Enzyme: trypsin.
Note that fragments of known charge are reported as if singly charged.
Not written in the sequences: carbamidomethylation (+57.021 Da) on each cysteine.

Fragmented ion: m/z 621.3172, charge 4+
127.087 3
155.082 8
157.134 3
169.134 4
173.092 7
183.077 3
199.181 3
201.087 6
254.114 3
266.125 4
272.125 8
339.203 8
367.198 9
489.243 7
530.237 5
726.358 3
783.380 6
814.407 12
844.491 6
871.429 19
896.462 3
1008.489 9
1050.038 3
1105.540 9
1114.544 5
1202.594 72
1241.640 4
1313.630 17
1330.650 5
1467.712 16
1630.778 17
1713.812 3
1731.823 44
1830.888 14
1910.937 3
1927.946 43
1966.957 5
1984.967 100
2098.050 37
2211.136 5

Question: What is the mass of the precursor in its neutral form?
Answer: The calculation (m/z − 1.00728) × 4 returns 2481.240 Da.

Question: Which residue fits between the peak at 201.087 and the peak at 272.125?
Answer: Peak-to-peak difference 71.038; matches alanine (A), residue mass 71.037.

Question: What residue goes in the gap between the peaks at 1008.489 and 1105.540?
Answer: The spacing comes out at 97.051. That corresponds to proline (P), residue mass 97.053.

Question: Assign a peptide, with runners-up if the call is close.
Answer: EAALLGPVTYHQPPHGPLDNAER (0.99)

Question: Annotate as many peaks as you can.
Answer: {"127.09": "int. GP-28", "155.08": "int. GP", "173.09": "a_2", "183.08": "b_2-18", "201.09": "b_2", "254.11": "b_3-18", "266.13": "int. HQ", "272.13": "b_3", "367.20": "b_4-18", "489.24": "y_4", "530.24": "int. TYHQ", "726.36": "int. PVTYHQ", "814.41": "y_7", "871.43": "y_8", "1008.49": "y_9", "1105.54": "y_10", "1202.59": "y_11", "1313.63": "y_12-17", "1330.65": "y_12", "1467.71": "y_13", "1630.78": "y_14", "1713.81": "y_15-18", "1731.82": "y_15", "1830.89": "y_16", "1927.95": "y_17", "1966.96": "y_18-18", "1984.97": "y_18", "2098.05": "y_19", "2211.14": "y_20"}

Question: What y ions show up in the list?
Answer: y4, y7, y8, y9, y10, y11, y12, y13, y14, y15, y16, y17, y18, y19 and y20.

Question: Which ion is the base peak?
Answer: The ion observed at m/z 1984.967 is y_18. It represents the last 18 residues (GPVTYHQPPHGPLDNAER), charge 1+.

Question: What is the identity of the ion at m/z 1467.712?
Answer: m/z 1467.712 is labelled y_13, which refers to the last 13 residues (HQPPHGPLDNAER), charge 1+.

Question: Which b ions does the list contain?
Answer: b2 and b3.